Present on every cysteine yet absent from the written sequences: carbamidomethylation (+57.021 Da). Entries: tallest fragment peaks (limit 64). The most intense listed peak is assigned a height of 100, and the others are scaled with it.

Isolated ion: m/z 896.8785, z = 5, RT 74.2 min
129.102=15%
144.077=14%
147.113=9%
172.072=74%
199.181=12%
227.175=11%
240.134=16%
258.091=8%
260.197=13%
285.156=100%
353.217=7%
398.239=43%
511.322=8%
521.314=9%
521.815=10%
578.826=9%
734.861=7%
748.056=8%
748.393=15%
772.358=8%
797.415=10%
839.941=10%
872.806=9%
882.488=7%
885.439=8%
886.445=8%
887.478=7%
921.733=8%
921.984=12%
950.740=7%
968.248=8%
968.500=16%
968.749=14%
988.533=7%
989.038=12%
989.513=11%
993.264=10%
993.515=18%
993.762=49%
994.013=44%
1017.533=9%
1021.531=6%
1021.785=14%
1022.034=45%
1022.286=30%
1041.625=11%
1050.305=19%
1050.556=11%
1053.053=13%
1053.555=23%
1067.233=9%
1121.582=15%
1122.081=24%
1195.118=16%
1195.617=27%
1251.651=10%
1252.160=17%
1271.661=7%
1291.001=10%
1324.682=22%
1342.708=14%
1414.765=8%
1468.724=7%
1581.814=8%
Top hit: (carb)-QLLLTADDRVNPCIGGVILFHETLYQKADDGRPFPQVIK, 90%
Calculated monoisotopic mass: 4479.3373 Da
Error: +4.2 ppm
Backbone bonds with an ion: 16 of 38
Measured neutral mass: 4479.356 Da
Fragment annotation: 147.113 y1; 260.197 y2; 1041.625 y9; 521.314 y9 2+; 578.826 y10 2+; 1271.661 y11; 1342.708 y12; 988.533 y17 2+; 1053.053 y18 2+; 1121.582 y19 2+; 748.056 y19 3+; 1195.118 y20 2+; 1251.651 y21 2+; 1414.765 y25 2+; 172.072 b1; 285.156 b2; 398.239 b3; 511.322 b4; 129.102 y1-H2O; 144.077 a1; 199.181 int LL-CO; 227.175 int LL; 258.091 int PC; 521.815 y9 2+ M+1; 748.393 y19 3+ M+1; 989.038 y17 2+ M+1; 1053.555 y18 2+ M+1; 1122.081 y19 2+ M+1; 1195.617 y20 2+ M+1; 1252.160 y21 2+ M+1

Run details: This sample is of Homo sapiens origin. Sample conditions: clinical group: histologically normal; time: adult; material: natural killer cells; extract: basic reversed-phase peptide fractionation; method: basic reversed-phase fractionation, LTQ Orbitrap Elite; fraction: 12. Digestion protease: trypsin. Fragmentation = HCD.